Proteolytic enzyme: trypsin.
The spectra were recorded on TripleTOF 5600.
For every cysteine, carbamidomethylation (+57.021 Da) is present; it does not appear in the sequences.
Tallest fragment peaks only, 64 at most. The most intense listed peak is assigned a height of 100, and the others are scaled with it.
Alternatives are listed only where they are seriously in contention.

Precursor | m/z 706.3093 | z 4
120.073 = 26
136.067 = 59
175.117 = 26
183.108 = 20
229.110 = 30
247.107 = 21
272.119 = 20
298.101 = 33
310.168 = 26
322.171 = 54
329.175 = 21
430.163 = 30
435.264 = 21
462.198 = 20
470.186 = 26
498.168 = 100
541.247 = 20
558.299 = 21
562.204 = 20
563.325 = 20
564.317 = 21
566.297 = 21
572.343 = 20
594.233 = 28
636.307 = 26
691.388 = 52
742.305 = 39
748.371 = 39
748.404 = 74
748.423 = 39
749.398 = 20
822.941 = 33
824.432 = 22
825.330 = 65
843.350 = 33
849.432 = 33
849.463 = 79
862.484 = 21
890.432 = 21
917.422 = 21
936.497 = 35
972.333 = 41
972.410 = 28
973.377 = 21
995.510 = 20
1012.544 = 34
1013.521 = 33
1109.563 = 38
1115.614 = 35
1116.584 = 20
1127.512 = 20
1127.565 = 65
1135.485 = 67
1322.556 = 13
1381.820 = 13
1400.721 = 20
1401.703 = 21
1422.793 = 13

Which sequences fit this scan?
1. HCAEPFTEYWTCIDYTGQQLFR (99%)

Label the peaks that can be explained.
ion	m/z
y1	175.117
y3	435.264
y4	563.325
y5	691.388
y6	748.404
y7	849.463
y9	1127.565
b2	298.101
b4	498.168
b6	742.305
b7	843.350
y8-NH3	995.510
y14-NH3++	917.422
b7-H2O	825.330

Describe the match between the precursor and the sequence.
Computed m/z 706.3139, giving -6.5 ppm error.

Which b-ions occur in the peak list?
b2, b4, b6 and b7.